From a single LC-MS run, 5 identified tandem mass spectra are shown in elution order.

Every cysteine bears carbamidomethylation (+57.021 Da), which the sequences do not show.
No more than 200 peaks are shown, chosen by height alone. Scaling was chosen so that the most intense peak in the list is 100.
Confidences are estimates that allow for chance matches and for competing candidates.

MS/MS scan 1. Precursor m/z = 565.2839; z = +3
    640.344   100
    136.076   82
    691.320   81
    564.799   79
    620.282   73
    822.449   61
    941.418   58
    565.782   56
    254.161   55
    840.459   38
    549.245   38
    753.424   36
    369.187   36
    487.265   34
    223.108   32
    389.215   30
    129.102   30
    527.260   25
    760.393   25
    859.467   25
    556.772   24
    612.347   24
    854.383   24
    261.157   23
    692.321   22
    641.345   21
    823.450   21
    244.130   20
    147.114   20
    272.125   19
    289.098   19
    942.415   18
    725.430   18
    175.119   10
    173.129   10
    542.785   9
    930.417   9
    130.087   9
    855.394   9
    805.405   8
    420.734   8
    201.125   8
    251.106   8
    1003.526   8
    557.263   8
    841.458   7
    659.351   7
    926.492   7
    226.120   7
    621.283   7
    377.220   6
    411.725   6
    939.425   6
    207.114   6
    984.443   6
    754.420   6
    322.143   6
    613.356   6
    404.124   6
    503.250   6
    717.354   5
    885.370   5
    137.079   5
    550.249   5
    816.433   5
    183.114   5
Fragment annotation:
129.10	y1-H2O
130.09	y1-NH3
136.08	Y immonium
137.08	Y immonium isotope
147.11	y1
173.13	int(IS-CO)
183.11	int(IS-H2O)
201.13	int(IS)
244.13	y2-NH3
254.16	b2
261.16	y2
289.10	int(ACG)
322.14	int(SYA)
369.19	b3
377.22	b7++
389.22	y4
411.73	b8-H2O++
420.73	b8++
527.26	b5
549.25	y5
550.25	y5 isotope
612.35	a6
613.36	a6 isotope
620.28	y6
621.28	y6 isotope
640.34	b6
641.35	b6 isotope
691.32	y7
692.32	y7 isotope
717.35	b14++
725.43	a7
753.42	b7
822.45	b8-H2O
823.45	b8-H2O isotope
840.46	b8
841.46	b8 isotope
854.38	y8
855.39	y8 isotope
941.42	y9
942.42	y9 isotope
1003.53	b9
Top candidate: RPN(+0.98)GTLISYAACGANK
Confidence: 0.98
Modifications: deamidation on N3 | Precursor mass error: +2.7 ppm | Source protein: DUF2147 domain-containing protein (BruAb1_0646, Q57EB3) | Neutral mass: 1692.830 Da

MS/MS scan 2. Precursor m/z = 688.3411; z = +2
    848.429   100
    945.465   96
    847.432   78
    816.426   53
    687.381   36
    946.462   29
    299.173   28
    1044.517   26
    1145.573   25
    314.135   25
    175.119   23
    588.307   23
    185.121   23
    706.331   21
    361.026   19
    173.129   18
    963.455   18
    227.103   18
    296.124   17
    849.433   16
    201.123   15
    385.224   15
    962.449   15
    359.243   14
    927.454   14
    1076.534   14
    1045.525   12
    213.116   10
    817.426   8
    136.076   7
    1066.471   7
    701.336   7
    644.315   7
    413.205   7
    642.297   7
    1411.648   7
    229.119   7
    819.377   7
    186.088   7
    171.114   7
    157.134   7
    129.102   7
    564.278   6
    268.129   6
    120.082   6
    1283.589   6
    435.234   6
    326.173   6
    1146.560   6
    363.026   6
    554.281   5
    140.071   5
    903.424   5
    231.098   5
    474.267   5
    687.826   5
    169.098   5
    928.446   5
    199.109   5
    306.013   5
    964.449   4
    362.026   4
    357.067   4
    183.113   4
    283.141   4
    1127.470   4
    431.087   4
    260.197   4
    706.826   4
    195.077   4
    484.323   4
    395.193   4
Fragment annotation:
175.12	y1
231.10	b2
314.14	b3-H2O
359.24	y3
413.21	b4-H2O
474.27	y4
564.28	y10-H2O++
588.31	y5
816.43	y7
817.43	y7 isotope
927.45	y8-H2O
928.45	y8-NH3
945.47	y8
946.46	y8 isotope
1044.52	y9
1045.53	y9 isotope
1145.57	y10
Top candidate: ETTVEEVNN(+0.98)AIR
Confidence: 0.98
Modifications: deamidation on N9 | Precursor mass error: +3.6 ppm | Source protein: Glyceraldehyde-3-phosphate dehydrogenase (gap, Q57BF2) | Neutral mass: 1374.668 Da

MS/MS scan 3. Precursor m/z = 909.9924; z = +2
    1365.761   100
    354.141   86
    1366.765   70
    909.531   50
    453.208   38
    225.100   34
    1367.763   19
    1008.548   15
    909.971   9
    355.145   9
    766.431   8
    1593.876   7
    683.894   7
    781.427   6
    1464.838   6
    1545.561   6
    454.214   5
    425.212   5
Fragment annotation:
225.10	b2
354.14	b3
355.15	b3 isotope
425.21	a4
453.21	b4
454.21	b4 isotope
766.43	y7
1008.55	y9
1365.76	y12
1366.77	y12 isotope
1367.76	y12 2nd isotope
1464.84	y13
1593.88	y14
Top candidate: SHEVPFILEHGQIVGR isolated at M+1
Confidence: 0.90
Modifications: none | Source protein: Uncharacterized protein (BruAb1_0332, Q57F52) | Neutral mass: 1817.970 Da (M+1 peak)

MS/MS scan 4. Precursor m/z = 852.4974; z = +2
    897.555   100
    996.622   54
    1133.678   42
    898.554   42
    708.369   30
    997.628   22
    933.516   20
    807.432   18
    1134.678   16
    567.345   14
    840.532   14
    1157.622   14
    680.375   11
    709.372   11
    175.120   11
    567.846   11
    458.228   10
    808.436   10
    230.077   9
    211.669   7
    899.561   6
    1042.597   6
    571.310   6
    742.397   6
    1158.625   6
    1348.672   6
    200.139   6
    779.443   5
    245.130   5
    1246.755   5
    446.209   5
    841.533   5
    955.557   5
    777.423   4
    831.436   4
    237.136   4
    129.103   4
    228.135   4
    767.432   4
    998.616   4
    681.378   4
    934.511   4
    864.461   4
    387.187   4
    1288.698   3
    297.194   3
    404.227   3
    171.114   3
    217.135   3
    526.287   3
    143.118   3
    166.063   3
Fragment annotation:
143.12	a2
171.11	b2
175.12	y1
237.14	int(HV)
387.19	b4
404.23	y4
458.23	b5
567.35	y11++
567.85	y11++ isotope
571.31	b6
680.38	a7
681.38	a7 isotope
708.37	b7
709.37	b7 isotope
767.43	y15++
779.44	a8
807.43	b8
808.44	b8 isotope
840.53	y8
841.53	y8 isotope
864.46	b9
897.56	y9
898.55	y9 isotope
899.56	y9 2nd isotope
996.62	y10
997.63	y10 isotope
1133.68	y11
1134.68	y11 isotope
1246.76	y12
Top candidate: AVTDALHVGPILLGATR
Confidence: 0.99
Modifications: none | Precursor mass error: +4.2 ppm | Source protein: MaeB, NADP-dependent malic enzyme (maeB, Q57DB2) | Neutral mass: 1702.980 Da

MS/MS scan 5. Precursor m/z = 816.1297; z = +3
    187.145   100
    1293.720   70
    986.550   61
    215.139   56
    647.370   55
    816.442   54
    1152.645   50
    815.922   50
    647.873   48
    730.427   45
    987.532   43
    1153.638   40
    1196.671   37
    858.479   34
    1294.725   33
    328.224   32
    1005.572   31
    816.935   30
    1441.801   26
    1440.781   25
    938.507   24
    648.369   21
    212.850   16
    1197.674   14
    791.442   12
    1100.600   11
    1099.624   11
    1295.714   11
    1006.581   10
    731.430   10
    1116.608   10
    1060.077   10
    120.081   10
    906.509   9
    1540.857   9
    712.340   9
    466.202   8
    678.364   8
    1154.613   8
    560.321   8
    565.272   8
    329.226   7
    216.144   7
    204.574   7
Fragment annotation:
120.08	F immonium
187.15	a2
215.14	b2
216.14	b2 isotope
328.22	b3
329.23	b3 isotope
560.32	y5
647.37	y13++
647.87	y13++ isotope
648.37	y13++ 2nd isotope
730.43	y7
731.43	y7 isotope
858.48	y8
906.51	b9
986.55	y10
1005.57	b10
1006.58	b10 isotope
1099.62	y11
1152.65	b11
1196.67	y12
1197.67	y12 isotope
1293.72	y13
1294.73	y13 isotope
1440.78	y14
1441.80	b14-H2O
Top candidate: TILIGEAAHVFPPIGAQGLNLGTR isolated at M+1
Confidence: 0.90
Modifications: none | Source protein: UbiH, 2-octaprenyl-6-methoxyphenol hydroxylase (ubiH, Q577X2) | Neutral mass: 2445.367 Da (M+1 peak)

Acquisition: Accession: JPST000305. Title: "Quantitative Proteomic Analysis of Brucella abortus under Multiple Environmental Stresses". The sample material stems from Brucella abortus. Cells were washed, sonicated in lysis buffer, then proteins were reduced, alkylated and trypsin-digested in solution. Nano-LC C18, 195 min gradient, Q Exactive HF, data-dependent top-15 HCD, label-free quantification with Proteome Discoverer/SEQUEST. Recorded for this sample: strain: 104-M; material: cells. Enzyme: trypsin.